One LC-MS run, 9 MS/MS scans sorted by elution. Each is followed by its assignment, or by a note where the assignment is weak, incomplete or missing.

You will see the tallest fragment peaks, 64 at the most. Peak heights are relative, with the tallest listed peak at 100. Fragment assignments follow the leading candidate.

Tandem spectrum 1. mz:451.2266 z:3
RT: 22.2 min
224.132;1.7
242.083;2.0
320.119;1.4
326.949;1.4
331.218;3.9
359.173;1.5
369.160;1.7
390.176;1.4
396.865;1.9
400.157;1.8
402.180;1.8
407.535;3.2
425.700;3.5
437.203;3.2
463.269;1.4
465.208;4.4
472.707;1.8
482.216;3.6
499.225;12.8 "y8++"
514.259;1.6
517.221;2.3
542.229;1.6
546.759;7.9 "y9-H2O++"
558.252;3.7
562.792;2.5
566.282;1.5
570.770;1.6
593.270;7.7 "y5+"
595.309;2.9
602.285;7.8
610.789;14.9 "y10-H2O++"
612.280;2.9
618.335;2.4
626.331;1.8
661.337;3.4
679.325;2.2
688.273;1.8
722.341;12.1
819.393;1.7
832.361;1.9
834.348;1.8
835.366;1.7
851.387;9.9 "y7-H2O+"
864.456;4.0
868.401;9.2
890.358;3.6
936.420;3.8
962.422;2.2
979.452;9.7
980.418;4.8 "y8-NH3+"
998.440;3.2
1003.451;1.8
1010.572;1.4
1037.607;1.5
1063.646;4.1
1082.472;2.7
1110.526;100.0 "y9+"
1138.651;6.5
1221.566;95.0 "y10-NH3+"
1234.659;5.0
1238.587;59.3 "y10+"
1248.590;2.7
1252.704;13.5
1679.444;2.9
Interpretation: LQLQFEAEM[+15.9949]AR, 50%

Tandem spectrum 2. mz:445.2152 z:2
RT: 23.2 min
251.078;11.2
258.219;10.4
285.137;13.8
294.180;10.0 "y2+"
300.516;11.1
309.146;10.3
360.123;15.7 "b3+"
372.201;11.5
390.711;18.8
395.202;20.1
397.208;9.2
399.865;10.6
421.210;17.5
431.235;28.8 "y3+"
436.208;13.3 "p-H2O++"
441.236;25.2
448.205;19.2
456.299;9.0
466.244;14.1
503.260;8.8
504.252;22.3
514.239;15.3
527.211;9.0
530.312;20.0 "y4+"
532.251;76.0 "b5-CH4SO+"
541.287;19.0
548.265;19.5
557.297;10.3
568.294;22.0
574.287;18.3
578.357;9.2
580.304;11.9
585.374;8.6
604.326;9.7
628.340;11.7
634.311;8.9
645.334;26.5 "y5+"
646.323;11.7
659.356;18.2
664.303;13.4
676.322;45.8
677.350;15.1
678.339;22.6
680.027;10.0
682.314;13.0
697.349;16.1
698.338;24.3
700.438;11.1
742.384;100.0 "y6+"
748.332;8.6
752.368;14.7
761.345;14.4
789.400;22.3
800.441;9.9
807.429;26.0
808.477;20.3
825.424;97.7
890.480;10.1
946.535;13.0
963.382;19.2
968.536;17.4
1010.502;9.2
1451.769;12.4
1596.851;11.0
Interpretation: M[+15.9949]PDVHFK, 99%
Formula: C40H60N10O11S; Share of listed intensity explained: 24%

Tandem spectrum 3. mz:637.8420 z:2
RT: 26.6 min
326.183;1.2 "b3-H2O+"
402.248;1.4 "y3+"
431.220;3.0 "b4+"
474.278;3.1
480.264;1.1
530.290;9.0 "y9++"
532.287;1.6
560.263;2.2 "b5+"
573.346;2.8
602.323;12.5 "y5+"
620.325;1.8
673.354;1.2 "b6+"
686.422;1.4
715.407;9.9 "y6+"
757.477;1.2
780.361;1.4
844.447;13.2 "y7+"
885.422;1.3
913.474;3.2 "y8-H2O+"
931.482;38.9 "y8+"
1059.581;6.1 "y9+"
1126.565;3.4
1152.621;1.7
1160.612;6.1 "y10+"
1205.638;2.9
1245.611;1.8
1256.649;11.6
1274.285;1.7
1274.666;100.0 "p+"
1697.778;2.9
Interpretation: NTKSEIAELNR, 99%
Formula: C52H91N17O20; Share of listed intensity explained: 83%

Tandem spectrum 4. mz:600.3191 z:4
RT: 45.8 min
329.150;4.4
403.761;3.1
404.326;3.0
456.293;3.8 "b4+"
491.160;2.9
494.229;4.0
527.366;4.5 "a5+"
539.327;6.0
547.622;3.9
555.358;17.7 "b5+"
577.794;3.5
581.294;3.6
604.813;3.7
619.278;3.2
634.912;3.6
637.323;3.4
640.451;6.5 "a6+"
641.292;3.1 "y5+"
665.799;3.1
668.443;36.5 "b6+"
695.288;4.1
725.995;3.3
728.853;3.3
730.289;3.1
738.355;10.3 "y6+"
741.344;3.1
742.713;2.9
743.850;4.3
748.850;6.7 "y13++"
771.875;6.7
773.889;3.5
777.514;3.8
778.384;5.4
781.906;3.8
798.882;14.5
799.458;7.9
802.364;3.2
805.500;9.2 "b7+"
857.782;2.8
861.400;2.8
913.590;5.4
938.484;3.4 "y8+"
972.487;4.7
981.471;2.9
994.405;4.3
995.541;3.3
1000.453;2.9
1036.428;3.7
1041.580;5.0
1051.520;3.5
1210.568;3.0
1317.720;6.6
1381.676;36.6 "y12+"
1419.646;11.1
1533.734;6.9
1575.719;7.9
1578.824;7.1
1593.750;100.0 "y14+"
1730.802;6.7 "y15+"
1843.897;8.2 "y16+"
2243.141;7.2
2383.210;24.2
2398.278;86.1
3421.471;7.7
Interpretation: RSIVVIHPDTGRELSPEEAHR, 90%
Formula: C102H168N34O33; Share of listed intensity explained: 43%

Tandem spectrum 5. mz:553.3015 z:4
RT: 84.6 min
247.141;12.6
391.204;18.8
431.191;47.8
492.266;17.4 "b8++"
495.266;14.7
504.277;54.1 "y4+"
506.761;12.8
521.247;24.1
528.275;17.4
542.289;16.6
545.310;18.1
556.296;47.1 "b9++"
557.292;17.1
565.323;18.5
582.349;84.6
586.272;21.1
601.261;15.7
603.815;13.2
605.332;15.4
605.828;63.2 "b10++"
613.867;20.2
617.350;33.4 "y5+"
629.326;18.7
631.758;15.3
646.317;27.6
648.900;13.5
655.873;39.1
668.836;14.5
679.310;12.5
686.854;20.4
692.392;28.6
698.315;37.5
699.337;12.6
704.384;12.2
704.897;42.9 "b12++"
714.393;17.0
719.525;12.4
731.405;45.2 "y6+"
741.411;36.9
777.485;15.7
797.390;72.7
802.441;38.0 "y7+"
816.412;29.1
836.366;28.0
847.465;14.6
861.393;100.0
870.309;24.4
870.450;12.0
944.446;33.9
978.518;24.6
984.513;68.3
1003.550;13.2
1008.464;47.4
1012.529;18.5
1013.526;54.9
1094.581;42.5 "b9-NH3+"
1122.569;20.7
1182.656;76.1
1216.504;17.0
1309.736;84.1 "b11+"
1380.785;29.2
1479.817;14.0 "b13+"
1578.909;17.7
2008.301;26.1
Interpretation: KALEIYQHQVVVANILESR, 90%
Formula: C99H164N28O29; Share of listed intensity explained: 25%

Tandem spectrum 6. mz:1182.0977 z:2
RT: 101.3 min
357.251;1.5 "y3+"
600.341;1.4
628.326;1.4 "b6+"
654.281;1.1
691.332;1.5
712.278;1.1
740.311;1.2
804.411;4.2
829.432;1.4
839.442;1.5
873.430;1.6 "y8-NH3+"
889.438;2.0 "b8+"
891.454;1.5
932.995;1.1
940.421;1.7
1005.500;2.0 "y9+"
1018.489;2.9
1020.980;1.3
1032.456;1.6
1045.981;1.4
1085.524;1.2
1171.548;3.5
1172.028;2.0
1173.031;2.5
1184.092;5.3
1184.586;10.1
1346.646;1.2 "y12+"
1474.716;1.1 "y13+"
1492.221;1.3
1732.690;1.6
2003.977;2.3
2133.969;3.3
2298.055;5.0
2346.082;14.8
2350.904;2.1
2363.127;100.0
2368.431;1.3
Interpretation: SEGLQLNFQQNVDDAM[+15.9949]TVLPK, 90%
Formula: C101H163N27O36S; Share of listed intensity explained: 6%

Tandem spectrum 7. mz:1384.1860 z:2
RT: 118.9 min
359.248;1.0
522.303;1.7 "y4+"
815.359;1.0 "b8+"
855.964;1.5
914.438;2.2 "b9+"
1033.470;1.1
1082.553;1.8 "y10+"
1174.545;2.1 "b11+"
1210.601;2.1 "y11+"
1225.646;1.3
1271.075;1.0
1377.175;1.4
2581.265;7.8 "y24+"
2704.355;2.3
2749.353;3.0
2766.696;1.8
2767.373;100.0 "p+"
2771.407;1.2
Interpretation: VSPETVDSVIM[+15.9949]GNVLQSSSDAIYLAR, 60%

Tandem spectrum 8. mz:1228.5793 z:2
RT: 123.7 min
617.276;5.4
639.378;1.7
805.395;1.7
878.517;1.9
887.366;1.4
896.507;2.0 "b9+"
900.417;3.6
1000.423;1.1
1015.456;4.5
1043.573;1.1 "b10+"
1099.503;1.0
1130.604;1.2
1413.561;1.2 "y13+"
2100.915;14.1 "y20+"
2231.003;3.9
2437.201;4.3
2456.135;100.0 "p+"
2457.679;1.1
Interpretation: LLEPSVGSLFGDDEDDDLFSSAK, 60%

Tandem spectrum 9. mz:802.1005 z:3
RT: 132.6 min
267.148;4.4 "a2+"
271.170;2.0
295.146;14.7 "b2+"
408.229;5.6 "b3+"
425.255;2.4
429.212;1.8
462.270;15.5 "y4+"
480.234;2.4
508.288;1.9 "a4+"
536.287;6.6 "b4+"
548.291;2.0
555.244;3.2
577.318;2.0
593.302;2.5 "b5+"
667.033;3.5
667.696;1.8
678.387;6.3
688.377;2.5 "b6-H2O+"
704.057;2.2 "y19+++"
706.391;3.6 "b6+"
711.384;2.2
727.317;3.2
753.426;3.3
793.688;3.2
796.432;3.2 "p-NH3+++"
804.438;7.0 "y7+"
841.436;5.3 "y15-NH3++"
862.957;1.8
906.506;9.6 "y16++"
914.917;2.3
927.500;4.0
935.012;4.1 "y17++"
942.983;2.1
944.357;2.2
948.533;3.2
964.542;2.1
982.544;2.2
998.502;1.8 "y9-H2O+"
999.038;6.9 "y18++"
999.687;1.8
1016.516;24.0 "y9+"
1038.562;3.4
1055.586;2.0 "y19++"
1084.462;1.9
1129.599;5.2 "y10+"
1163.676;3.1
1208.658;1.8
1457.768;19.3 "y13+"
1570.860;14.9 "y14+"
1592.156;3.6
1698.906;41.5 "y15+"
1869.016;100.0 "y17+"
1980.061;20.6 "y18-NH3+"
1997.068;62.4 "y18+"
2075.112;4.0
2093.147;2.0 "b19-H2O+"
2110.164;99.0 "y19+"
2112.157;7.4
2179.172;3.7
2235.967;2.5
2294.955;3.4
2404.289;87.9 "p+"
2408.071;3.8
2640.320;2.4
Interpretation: FFLQGIQLNTILPDARDPAFK, 99%
Formula: C113H174N28O30; Share of listed intensity explained: 85%

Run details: Sample from Homo sapiens. The study examines protein persulfidation and total proteome changes in esophageal epithelium across healthy squamous, reflux-exposed (GERD) and metaplastic (Barrett's esophagus) tissue from patients. Experimental models altering hydrogen sulfide levels are also used. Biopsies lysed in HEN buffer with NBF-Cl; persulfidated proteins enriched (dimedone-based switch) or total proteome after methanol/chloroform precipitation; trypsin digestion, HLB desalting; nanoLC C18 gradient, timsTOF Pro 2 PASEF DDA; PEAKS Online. Recorded for this sample: material: esophageal biopsy. Proteolysis was carried out with trypsin. Mass spectrometer: timsTOF Pro 2.